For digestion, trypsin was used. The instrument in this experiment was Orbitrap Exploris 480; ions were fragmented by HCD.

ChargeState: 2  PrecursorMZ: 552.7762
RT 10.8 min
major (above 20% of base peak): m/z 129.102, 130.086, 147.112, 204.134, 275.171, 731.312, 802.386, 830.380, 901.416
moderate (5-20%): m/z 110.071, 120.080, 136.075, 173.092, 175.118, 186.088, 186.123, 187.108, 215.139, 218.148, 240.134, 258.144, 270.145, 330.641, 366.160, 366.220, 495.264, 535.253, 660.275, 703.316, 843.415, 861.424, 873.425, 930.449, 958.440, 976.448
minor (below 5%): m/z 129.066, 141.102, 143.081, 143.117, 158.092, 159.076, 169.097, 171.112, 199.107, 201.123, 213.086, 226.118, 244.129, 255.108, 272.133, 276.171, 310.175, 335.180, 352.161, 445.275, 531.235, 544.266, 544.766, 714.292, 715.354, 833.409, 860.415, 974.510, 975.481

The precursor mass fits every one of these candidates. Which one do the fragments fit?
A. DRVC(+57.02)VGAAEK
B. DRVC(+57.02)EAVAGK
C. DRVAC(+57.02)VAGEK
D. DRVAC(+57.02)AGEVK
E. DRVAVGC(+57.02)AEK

Choice B (DRVC(+57.02)EAVAGK). b and y ion matches: 6 for A, 15 for B, 5 for C, 5 for D and 5 for E.

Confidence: secure, 99%
Fragment annotation: y1-18 = 129.10, y2 = 204.13, y1 = 147.11, b7 = 830.38, y3 = 275.17, b6 = 731.31, b8 = 901.42, y1-17 = 130.09, a7 = 802.39, b9 = 958.44, y2-18 = 186.12, a8 = 873.43, b5 = 660.28, y9^2 = 495.26, y2-17 = 187.11, b6^2 = 366.16, y3-17 = 258.14, a9 = 930.45, b5^2 = 330.64, a6 = 703.32, int AV-28 = 143.12, y8 = 833.41, b2-17 = 255.11, y5 = 445.28, b6-17 = 714.29, precursor-17^2 isotope = 544.77, int AG = 129.07, precursor-17^2 = 544.27, b4 = 531.24, int AV = 171.11, b2 = 272.13